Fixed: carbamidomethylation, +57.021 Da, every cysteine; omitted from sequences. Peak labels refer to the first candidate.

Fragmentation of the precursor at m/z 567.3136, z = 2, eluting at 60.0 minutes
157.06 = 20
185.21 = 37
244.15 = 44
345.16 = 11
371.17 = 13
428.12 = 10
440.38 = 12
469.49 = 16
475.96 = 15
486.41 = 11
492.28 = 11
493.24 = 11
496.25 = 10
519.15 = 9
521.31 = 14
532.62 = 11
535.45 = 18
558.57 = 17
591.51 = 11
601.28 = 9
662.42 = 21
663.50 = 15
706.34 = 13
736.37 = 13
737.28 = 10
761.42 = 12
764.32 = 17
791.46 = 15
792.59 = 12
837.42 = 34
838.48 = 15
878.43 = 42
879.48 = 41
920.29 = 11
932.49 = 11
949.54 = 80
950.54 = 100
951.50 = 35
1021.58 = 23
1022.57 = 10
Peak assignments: 949.54 (y9) | 244.15 (y2) | 878.43 (y8) | 185.21 (b2) | 662.42 (y6) | 157.06 (a2) | 558.57 (prec-H2O 2+) | 791.46 (y7) | 761.42 (a8) | 932.49 (y9-NH3) | 345.16 (y3) | 492.28 (y4) | 591.51 (y5)
Shortlist:
1. ALASEAVFTPK [high, 99%]
Mods: none; Share of listed intensity explained: 39%; Cleavages seen: 8 of 10; Taxon: Homo sapiens; Neutral mass: 1132.613 Da; Specificity: one end was not made by the enzyme

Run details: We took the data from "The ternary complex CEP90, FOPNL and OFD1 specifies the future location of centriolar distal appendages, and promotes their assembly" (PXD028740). Species: Homo sapiens. Centrosome-nucleus complexes, streptavidin pull-down of biotinylated proteins, short SDS gel plug, trypsin in-gel digestion, ZipTip desalting; nano-LC C18, Orbitrap Fusion, HCD with ion trap MS/MS, label-free quantification. Experimental condition: strain: HEK293 Flp-In T-REx; material: centrosome-nucleus complexes; extract: streptavidin pull-down (BioID). Digest: trypsin. Spectra were acquired by CID fragmentation; the instrument was Orbitrap Fusion. Low-resolution MS/MS; allow 0.5 m/z on fragment masses.